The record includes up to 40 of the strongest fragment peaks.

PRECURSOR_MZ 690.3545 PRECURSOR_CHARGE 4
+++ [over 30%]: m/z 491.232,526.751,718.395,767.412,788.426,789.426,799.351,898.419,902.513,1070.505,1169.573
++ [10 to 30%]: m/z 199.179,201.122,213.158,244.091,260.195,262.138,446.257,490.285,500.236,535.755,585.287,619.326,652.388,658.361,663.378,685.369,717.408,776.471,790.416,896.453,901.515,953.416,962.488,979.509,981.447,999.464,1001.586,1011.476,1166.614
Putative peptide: TTDELLLLRSDVYDLDEN[+0.9840]GHLVAR [0.60]
Fragment assignments:
  652.39 y6
  767.41 y7
  896.45 y8
  1011.48 y9

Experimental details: Experimental condition: organism: Homo sapiens; material: dental calculus (archaeological). Enzymatic digestion was performed using trypsin. Spectra were recorded on Q Exactive Plus using HCD fragmentation.